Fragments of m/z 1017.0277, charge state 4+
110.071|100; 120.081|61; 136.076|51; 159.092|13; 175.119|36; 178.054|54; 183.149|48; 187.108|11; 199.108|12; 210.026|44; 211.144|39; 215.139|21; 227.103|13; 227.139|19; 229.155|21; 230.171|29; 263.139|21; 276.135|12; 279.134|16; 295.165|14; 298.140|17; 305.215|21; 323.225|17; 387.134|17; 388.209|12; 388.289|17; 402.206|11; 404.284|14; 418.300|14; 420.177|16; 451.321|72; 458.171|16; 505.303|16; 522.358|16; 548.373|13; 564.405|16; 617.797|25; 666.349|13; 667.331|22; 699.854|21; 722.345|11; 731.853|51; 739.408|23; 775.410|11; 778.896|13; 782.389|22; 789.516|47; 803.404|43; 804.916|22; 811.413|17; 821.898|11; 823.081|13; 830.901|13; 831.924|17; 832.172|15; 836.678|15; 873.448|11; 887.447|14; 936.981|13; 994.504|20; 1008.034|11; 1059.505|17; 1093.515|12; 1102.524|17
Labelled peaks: imm. H at 110.07, imm. F at 120.08, imm. Y at 136.08, y2 at 295.17, cleaved tag at 305.22, b4(2+) at 402.21, b1 at 404.28, y4 at 505.30, b8(2+) at 617.80, b3 at 666.35, b9(2+) at 667.33, b10(2+) at 731.85, b4-CH4SO at 739.41, a4 at 775.41, b4 at 803.40, b12-H2O(2+) at 821.90, b20(3+) at 823.08, b12(2+) at 830.90, b13(2+) at 887.45, b14(2+) at 936.98
Match: [TMTpro]-VM[Oxidation]DHPGNYVEPTIVTGLAHDAPIVHQETFAPILY
Confidence in the match: 90%
PTMs: a TMTpro tag on the N-terminus and oxidation on M2; Calculated monoisotopic mass: 4064.0678 Da; Cleavages seen: 12 of 33; From protein: Alpha-aminoadipic semialdehyde dehydrogenase (Aldh7a1, Q9DBF1); Position in protein: 401-434; Species: Mus musculus; Peptide ends: one end was not made by the enzyme; Order not shown by the fragments: M2-D3, P5-Y8, P11-T12, T15-D20, A21-A30, P31-I32, L33-Y34

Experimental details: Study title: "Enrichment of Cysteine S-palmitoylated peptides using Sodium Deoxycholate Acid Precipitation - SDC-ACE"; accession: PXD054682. The study covers Acyrthosiphon pisum and Mus musculus. The proteins were cleaved with trypsin. Ions fragmented via HCD.